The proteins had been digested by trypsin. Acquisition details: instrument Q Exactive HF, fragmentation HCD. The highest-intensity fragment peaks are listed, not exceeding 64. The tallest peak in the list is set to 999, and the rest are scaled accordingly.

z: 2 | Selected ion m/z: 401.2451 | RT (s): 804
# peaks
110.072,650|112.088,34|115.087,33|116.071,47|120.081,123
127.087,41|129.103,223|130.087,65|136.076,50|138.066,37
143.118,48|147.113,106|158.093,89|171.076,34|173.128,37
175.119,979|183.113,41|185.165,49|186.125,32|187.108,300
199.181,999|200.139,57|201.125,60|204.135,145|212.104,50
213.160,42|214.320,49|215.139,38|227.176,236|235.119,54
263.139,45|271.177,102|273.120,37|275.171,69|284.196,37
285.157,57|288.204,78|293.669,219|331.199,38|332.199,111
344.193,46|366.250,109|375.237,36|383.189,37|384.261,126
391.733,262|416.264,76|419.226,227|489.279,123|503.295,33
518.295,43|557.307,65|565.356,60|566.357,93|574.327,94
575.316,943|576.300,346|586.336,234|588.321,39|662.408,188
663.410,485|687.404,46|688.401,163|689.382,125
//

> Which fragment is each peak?
y(1) = 147.113; y(2) = 204.135; y(3) = 275.171; y(5) = 419.226; y(6) = 518.295; y(7) = 575.316; y(8) = 688.401; b(2) = 227.176; b(3) = 284.196; y(1)-H2O = 129.103; y(1)-NH3 = 130.087; y(2)-H2O = 186.125; y(2)-NH3 = 187.108; y(7)-H2O = 557.307; a(2) = 199.181; int SGAG = 273.120

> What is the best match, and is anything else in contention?
LIGVSGAGK (0.99)

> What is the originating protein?
Cytoplasmic dynein 1 heavy chain 1 (dync1h1, Q2LEK1), residues 2934 to 2942.

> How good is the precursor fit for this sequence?
The calculated m/z equals 401.2451; accordingly, the error equals +0.1 ppm.